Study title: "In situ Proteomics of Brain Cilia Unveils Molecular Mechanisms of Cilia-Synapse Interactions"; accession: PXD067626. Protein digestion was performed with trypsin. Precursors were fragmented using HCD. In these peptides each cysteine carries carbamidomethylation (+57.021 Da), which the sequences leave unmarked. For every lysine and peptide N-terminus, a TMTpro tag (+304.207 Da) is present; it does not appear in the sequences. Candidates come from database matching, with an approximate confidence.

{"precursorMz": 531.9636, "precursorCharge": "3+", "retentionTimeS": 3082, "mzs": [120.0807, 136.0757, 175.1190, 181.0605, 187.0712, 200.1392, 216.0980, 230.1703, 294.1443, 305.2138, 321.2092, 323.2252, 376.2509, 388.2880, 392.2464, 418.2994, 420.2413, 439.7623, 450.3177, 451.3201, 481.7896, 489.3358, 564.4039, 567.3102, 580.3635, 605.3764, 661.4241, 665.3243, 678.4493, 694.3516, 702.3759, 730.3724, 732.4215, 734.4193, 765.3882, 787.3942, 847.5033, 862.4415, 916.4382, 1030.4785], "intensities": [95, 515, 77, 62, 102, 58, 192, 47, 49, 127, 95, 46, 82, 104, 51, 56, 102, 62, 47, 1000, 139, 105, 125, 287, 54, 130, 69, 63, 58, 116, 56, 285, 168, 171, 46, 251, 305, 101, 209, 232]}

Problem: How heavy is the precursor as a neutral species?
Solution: (m/z − 1.00728) × 3 = 1592.869 Da.

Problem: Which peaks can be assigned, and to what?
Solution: 451.3201 y1, 564.4039 y2, 678.4493 y3, 420.2413 b1, 567.3102 b2, 730.3724 b3, 787.3942 b4, 916.4382 b5, 1030.4785 b6, 661.4241 y3-NH3, 392.2464 a1, 702.3759 a3, 187.0712 int GE, 120.0807 immonium F, 136.0757 immonium Y, 305.2138 whole tag

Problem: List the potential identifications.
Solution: DFYGENIK (99%)